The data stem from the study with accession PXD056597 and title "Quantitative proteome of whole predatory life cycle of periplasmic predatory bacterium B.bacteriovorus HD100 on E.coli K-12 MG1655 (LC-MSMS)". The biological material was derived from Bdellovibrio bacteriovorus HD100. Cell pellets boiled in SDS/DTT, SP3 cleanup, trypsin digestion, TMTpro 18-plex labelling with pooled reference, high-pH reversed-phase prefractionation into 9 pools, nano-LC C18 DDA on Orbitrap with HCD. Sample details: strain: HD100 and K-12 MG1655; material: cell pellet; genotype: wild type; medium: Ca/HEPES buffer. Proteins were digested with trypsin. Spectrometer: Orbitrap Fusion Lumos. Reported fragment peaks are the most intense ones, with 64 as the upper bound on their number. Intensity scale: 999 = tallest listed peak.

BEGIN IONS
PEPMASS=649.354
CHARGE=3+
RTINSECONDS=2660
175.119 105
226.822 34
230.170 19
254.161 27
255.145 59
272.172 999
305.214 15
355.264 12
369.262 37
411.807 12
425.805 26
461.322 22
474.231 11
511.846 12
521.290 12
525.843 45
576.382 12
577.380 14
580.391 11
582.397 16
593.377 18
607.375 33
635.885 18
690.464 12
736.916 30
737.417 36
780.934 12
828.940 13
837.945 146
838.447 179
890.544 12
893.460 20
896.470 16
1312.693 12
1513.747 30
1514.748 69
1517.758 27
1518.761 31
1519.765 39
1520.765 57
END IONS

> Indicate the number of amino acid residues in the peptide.
Length: 12 residues.

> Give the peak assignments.
y2 (272.172), b10^2+i (838.447), b10^2 (837.945), y1 (175.119), y2-NH3 (255.145), b4^2 (525.843), b1^2 (369.262), b8^2+i (737.417), b5^2 (607.375), b8^2 (736.916), y2-H2O (254.161), b2^2 (425.805), b3^2 (461.322), b6^2 (635.885), cleaved tag (305.214), b10-H2O^2 (828.940), y4 (474.231)

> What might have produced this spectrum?
[+304.2071]-K[+304.2071]IAEYGSDSDPR
Estimated confidence: 99%
Other contenders: none

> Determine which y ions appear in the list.
y1, y2 and y4.

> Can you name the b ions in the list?
b1, b2, b3, b4, b5, b6, b8 and b10.

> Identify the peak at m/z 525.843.
The ion b4^2 gives the peak at m/z 525.843; it corresponds to the first 4 residues (KIAE), charge 2+.

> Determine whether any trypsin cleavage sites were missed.
Missed cleavages: 1; C-terminal to K1.